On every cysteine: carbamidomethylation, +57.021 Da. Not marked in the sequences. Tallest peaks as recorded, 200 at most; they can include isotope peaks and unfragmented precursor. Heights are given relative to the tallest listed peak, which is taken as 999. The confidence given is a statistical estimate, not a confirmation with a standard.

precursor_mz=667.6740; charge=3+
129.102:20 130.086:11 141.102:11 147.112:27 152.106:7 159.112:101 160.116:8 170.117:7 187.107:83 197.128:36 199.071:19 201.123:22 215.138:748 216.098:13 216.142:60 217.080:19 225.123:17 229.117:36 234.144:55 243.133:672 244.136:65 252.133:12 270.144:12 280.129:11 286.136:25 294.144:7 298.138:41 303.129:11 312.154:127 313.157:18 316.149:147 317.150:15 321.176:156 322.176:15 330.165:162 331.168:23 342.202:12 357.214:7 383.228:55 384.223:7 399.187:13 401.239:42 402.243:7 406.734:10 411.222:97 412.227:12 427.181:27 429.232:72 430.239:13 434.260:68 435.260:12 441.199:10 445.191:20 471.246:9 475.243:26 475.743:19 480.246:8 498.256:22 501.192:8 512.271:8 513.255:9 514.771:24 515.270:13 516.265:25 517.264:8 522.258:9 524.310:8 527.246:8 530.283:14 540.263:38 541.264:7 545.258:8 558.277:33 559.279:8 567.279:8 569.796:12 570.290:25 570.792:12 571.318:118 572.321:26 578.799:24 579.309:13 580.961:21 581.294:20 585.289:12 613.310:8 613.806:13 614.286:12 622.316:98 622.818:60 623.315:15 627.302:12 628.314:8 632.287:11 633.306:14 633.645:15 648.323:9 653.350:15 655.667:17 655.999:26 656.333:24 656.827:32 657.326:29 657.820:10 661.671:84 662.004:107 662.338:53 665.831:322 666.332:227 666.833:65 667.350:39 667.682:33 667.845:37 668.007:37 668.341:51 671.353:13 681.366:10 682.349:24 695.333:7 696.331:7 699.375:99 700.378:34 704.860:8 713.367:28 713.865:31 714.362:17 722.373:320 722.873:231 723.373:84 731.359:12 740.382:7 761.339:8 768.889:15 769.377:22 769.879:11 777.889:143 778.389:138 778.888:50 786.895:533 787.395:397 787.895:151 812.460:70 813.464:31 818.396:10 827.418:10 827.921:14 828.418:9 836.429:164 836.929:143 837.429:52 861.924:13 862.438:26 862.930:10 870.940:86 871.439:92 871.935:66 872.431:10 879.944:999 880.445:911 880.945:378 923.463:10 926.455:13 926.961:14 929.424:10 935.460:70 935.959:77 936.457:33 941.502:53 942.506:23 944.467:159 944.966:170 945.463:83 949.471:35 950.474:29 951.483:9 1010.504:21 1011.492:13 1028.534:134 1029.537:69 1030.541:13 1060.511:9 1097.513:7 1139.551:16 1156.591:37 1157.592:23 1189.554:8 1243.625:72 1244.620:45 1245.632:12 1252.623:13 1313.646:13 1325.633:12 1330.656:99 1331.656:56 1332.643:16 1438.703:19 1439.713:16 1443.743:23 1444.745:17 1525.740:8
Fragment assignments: y1 147.11; y2 234.14; y3 321.18; y4 434.26; y5 571.32; y6 699.38; y7 812.46; y7²⁺ 406.73; y8 941.50; y9 1028.53; y9²⁺ 514.77; y10 1156.59; y10²⁺ 578.80; y11 1243.63; y11²⁺ 622.32; y12 1330.66; y12²⁺ 665.83; y13 1443.74; y13²⁺ 722.37; y14²⁺ 786.90; y15²⁺ 836.43; y16²⁺ 879.94; y17²⁺ 944.47; b2 243.13; b3 330.17; b4 429.23; b5 558.28; b6 671.35; b10 1060.51; b11 1189.55; y1-H2O 129.10; y1-NH3 130.09; y6-H2O 681.37; y6-NH3 682.35; y10-H2O²⁺ 569.80; y10-NH3²⁺ 570.29; y11-H2O²⁺ 613.31; y11-NH3²⁺ 613.81; y12-H2O²⁺ 656.83; y13-H2O²⁺ 713.37; y13-NH3²⁺ 713.87; y14-H2O²⁺ 777.89; y15-NH3²⁺ 827.92; y16-H2O²⁺ 870.94; y17-H2O²⁺ 935.46; b2-H2O 225.12; b3-H2O 312.15; b4-H2O 411.22; b5-H2O 540.26; b6-H2O 653.35; b7-H2O 740.38; b8-H2O 827.42; a2 215.14; a4 401.24; a5 530.28; parent-H2O³⁺ 661.67; int(SV-CO) 159.11; int(SV) 187.11; int(ES-H2O) 199.07; int(LS) 201.12; int(SQ) 216.10; int(ES) 217.08; int(VE) 229.12; int(ESV-H2O) 298.14; int(SSQ) 303.13; int(ESV) 316.15; int(VEL) 342.20; int(ESVE) 445.19; int(SV-CO) iso1 160.12; a2 iso1 216.14; b2 iso1 244.14; b3-H2O iso1 313.16; int(ESV) iso1 317.15; y3 iso1 322.18; b3 iso1 331.17; a4 iso1 402.24; b4-H2O iso1 412.23; b4 iso1 430.24; y4 iso1 435.26; y9²⁺ iso1 515.27; b5-H2O iso1 541.26; b5 iso1 559.28; y10-NH3²⁺ iso1 570.79; y5 iso1 572.32; y11²⁺ iso1 622.82; y11²⁺ iso2 623.32; y12-H2O²⁺ iso1 657.33; parent-H2O³⁺ iso1 662.00; parent-H2O³⁺ iso2 662.34; y12²⁺ iso1 666.33; y12²⁺ iso2 666.83; y6 iso1 700.38; y13-NH3²⁺ iso1 714.36; y13²⁺ iso1 722.87; y13²⁺ iso2 723.37; y14-H2O²⁺ iso1 778.39; y14-H2O²⁺ iso2 778.89; y14²⁺ iso1 787.40; y14²⁺ iso2 787.90; y7 iso1 813.46; y15-NH3²⁺ iso1 828.42; y15²⁺ iso1 836.93; y15²⁺ iso2 837.43; y16-H2O²⁺ iso1 871.44; y16-H2O²⁺ iso2 871.94; y16-H2O²⁺ iso3 872.43; y16²⁺ iso1 880.45; y16²⁺ iso2 880.95; y17-H2O²⁺ iso1 935.96; y17-H2O²⁺ iso2 936.46; y8 iso1 942.51; y17²⁺ iso1 944.97; y17²⁺ iso2 945.46; y9 iso1 1029.54; y9 iso2 1030.54; y10 iso1 1157.59; y11 iso1 1244.62; y11 iso2 1245.63; y12 iso1 1331.66; y13 iso1 1444.75
Leading candidate: LESVELSSQSEIQHLSSK
Estimated probability: 99%
PTMs: none
Elemental formula: C84H141N23O33
Theoretical neutral mass: 2000.0062 Da
Precursor neutral mass: 2000.000 Da

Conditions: Sample details: run type: standard. Fragment ions were generated by HCD. These are synthetic peptides, not a digest.